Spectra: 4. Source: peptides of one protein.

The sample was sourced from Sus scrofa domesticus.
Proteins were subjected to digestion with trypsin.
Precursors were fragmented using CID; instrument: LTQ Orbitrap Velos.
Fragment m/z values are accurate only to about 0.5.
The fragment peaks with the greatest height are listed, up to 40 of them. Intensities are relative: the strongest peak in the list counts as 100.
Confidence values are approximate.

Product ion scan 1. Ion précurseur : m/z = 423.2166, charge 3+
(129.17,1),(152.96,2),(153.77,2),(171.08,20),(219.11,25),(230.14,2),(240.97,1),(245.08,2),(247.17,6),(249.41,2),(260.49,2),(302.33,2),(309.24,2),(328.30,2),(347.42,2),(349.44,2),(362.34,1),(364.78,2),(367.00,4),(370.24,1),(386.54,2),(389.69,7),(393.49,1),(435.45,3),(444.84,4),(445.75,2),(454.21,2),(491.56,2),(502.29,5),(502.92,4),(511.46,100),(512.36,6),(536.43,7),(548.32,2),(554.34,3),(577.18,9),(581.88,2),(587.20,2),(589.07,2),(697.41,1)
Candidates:
1) DMDELKTFLR: high, 99%
Ion assignments:
(129.17,1) (unknown),(152.96,2) (unknown),(153.77,2) (unknown),(171.08,20) (unknown),(219.11,25) (a2),(230.14,2) (unknown),(240.97,1) (unknown),(245.08,2) (unknown),(247.17,6) (b2),(249.41,2) (unknown),(260.49,2) (unknown),(302.33,2) (unknown),(309.24,2) (unknown),(328.30,2) (unknown),(347.42,2) (unknown),(349.44,2) (unknown),(362.34,1) (unknown),(364.78,2) (unknown),(367.00,4) (b6(2+)),(370.24,1) (unknown),(386.54,2) (unknown),(389.69,7) (y6(2+)),(393.49,1) (unknown),(435.45,3) (y3),(444.84,4) (y7-18(2+)),(445.75,2) (unknown),(454.21,2) (unknown),(491.56,2) (unknown),(502.29,5) (unknown),(502.92,4) (unknown),(511.46,100) (y8(2+)),(512.36,6) (unknown),(536.43,7) (y4),(548.32,2) (unknown),(554.34,3) (unknown),(577.18,9) (y9(2+)),(581.88,2) (unknown),(587.20,2) (unknown),(589.07,2) (unknown),(697.41,1) (unknown)

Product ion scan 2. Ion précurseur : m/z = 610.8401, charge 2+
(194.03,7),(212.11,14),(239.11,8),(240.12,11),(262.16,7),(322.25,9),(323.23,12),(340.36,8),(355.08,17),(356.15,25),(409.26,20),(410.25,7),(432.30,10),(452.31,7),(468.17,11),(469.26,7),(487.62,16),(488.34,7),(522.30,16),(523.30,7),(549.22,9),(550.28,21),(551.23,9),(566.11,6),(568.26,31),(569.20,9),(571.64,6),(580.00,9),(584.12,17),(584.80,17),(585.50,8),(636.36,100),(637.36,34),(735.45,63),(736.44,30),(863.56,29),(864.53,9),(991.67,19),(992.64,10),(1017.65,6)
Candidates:
1) QTQKVNLFSR: high, 99%
Ion assignments:
(194.03,7) (unknown),(212.11,14) (b2-18),(239.11,8) (unknown),(240.12,11) (unknown),(262.16,7) (y2),(322.25,9) (unknown),(323.23,12) (unknown),(340.36,8) (unknown),(355.08,17) (unknown),(356.15,25) (unknown),(409.26,20) (y3),(410.25,7) (y3 iso1),(432.30,10) (y7(2+)),(452.31,7) (unknown),(468.17,11) (b4-18),(469.26,7) (unknown),(487.62,16) (unknown),(488.34,7) (unknown),(522.30,16) (y4),(523.30,7) (y4 iso1),(549.22,9) (unknown),(550.28,21) (unknown),(551.23,9) (unknown),(566.11,6) (unknown),(568.26,31) (b5-17),(569.20,9) (b5-17 iso1),(571.64,6) (unknown),(580.00,9) (unknown),(584.12,17) (unknown),(584.80,17) (unknown),(585.50,8) (b5),(636.36,100) (y5),(637.36,34) (y5 iso1),(735.45,63) (y6),(736.44,30) (y6 iso1),(863.56,29) (y7),(864.53,9) (y7 iso1),(991.67,19) (y8),(992.64,10) (y8 iso1),(1017.65,6) (unknown)

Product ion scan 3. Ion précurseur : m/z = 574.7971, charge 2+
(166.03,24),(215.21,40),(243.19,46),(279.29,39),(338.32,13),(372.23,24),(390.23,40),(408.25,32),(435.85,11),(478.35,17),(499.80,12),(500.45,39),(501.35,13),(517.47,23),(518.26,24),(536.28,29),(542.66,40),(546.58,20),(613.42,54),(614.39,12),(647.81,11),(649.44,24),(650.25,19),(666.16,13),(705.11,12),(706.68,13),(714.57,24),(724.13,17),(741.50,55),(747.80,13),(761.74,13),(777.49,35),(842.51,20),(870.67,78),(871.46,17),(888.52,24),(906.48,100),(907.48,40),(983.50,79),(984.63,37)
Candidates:
1) LEEKIQELM(ox): high, 99%
Ion assignments:
(166.03,24) (y1),(215.21,40) (a2),(243.19,46) (b2),(279.29,39) (y2),(338.32,13) (unknown),(372.23,24) (b3),(390.23,40) (y3-18),(408.25,32) (y3),(435.85,11) (b7(2+)),(478.35,17) (unknown),(499.80,12) (unknown),(500.45,39) (b4),(501.35,13) (b4 iso1),(517.47,23) (unknown),(518.26,24) (y4-18 or y8(2+)),(536.28,29) (y4),(542.66,40) (unknown),(546.58,20) (unknown),(613.42,54) (b5),(614.39,12) (b5 iso1),(647.81,11) (unknown),(649.44,24) (y5),(650.25,19) (unknown),(666.16,13) (unknown),(705.11,12) (unknown),(706.68,13) (unknown),(714.57,24) (unknown),(724.13,17) (unknown),(741.50,55) (b6),(747.80,13) (unknown),(761.74,13) (unknown),(777.49,35) (y6),(842.51,20) (a7),(870.67,78) (unknown),(871.46,17) (unknown),(888.52,24) (y7-18),(906.48,100) (y7),(907.48,40) (y7 iso1),(983.50,79) (b8),(984.63,37) (b8 iso1)

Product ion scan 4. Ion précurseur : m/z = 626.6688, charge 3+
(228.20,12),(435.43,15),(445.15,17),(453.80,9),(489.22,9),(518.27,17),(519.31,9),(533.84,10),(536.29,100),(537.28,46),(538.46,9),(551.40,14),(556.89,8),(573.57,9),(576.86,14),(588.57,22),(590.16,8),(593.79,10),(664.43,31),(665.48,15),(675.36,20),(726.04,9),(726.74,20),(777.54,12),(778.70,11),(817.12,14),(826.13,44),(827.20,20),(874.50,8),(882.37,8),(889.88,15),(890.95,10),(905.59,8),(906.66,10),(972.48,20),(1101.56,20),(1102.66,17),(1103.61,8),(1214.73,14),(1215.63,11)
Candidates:
1) VQNIRDMDELKTFLR: high, 99%
Ion assignments:
(228.20,12) (b2),(435.43,15) (y3),(445.15,17) (unknown),(453.80,9) (y7(2+)),(489.22,9) (unknown),(518.27,17) (y4-18),(519.31,9) (unknown),(533.84,10) (unknown),(536.29,100) (y4),(537.28,46) (y4 iso1),(538.46,9) (unknown),(551.40,14) (b9(2+) or y13(3+)),(556.89,8) (unknown),(573.57,9) (unknown),(576.86,14) (y9(2+)),(588.57,22) (unknown),(590.16,8) (unknown),(593.79,10) (y14(3+)),(664.43,31) (y5),(665.48,15) (y5 iso1),(675.36,20) (unknown),(726.04,9) (unknown),(726.74,20) (unknown),(777.54,12) (y6),(778.70,11) (unknown),(817.12,14) (y13-18(2+)),(826.13,44) (y13(2+)),(827.20,20) (unknown),(874.50,8) (unknown),(882.37,8) (unknown),(889.88,15) (y14(2+)),(890.95,10) (unknown),(905.59,8) (unknown),(906.66,10) (y7),(972.48,20) (b8),(1101.56,20) (b9),(1102.66,17) (b9 iso1),(1103.61,8) (unknown),(1214.73,14) (b10),(1215.63,11) (b10 iso1)

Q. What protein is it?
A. Thioredoxin domain-containing protein 8 (TXNDC8, A0A8D0J108).

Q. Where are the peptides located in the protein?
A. VQNIRDMDELKTFLR (2-16), DMDELKTFLR (7-16), QTQKVNLFSR (82-91), LEEKIQELM (119-127).

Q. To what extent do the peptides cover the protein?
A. Residue count: 34 covered of 127 total (27%).